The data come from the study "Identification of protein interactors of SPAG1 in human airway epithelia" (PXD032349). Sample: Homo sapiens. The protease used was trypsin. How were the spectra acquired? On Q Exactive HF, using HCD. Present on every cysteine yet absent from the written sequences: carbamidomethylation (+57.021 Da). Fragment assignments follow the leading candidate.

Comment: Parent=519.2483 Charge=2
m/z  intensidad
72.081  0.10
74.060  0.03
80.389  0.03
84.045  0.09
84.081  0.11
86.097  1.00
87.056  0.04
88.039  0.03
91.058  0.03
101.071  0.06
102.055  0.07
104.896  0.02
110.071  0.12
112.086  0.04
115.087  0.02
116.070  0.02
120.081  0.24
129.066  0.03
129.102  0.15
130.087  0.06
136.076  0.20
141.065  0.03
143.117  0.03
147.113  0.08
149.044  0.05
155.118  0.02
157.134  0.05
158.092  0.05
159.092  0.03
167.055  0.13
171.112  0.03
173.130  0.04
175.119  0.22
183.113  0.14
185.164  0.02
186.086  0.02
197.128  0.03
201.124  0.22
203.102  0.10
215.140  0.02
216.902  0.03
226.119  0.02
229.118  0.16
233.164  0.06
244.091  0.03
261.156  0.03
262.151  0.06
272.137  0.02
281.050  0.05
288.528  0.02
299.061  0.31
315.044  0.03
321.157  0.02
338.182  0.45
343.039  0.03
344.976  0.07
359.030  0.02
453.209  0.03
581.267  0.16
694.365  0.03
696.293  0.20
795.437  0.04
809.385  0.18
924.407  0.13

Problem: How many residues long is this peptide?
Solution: The peptide has 8 residues.

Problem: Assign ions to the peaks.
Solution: [(175.119, "y1"), (338.182, "y2"), (453.209, "y3"), (581.267, "y4"), (696.293, "y5"), (809.385, "y6"), (924.407, "y7"), (229.118, "b2"), (158.092, "y1-17"), (321.157, "y2-17"), (201.124, "a2"), (244.091, "int DQ"), (84.045, "imm. Q-17"), (86.097, "imm. L/I"), (88.039, "imm. D"), (101.071, "imm. Q"), (112.086, "imm. R-17"), (136.076, "imm. Y")]

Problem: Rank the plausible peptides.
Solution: LDLDQDYR (99%)